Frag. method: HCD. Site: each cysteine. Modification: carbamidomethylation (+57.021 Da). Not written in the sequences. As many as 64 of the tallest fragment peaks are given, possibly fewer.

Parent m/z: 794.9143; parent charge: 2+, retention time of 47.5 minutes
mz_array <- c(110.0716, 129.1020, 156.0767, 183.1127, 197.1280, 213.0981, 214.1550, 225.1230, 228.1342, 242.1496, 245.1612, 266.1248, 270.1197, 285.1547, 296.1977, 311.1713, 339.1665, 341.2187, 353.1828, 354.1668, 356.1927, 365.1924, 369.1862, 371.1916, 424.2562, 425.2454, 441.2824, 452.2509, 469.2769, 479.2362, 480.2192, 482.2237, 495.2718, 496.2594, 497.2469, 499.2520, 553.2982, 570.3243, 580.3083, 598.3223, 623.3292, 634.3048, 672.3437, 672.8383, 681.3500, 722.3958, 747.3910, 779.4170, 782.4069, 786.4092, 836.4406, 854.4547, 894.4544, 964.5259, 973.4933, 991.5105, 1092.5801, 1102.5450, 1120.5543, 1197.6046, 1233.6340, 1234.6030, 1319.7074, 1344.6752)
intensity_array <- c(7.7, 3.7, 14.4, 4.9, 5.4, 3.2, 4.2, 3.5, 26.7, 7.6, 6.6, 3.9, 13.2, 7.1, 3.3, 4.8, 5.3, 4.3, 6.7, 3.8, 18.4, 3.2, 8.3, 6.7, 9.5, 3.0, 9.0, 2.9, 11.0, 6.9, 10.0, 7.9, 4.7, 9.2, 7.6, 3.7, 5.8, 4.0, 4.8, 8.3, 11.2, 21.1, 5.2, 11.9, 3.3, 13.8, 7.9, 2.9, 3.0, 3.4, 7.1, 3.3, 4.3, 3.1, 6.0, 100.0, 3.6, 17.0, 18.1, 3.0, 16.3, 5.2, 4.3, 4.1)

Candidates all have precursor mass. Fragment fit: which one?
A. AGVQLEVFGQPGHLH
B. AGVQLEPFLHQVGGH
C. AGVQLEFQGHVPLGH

B

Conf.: confident, 99%
Annotation: 110.07: Imm-H, 156.08: y_1, 213.10: y_2, 214.16: internal QL-CO, 228.13: b_3, 242.15: internal QL, 266.12: internal HQ, 270.12: y_3, 285.15: internal GVQ, 339.17: b_4-NH3, 341.22: internal VQL, 353.18: internal QLE-H2O, 356.19: b_4, 365.19: internal HQV, 369.19: y_4, 371.19: internal QLE, 441.28: a_5, 452.25: b_5-NH3, 469.28: b_5, 480.22: y_5-NH3, 495.27: internal PFLH, 496.26: y_9++, 497.25: y_5, 570.32: a_6, 580.31: b_6-H2O, 598.32: b_6, 623.33: internal PFLHQ, 634.30: y_6, 672.34: y_12-H2O++, 672.84: y_12-NH3++, 681.35: y_12++, 722.40: internal PFLHQV, 747.39: y_7, 786.41: prec-NH3++, 894.45: y_8, 991.51: y_9, 1092.58: b_10, 1102.55: y_10-H2O, 1120.55: y_10, 1233.63: y_11, 1319.71: b_12, 1344.68: y_12-NH3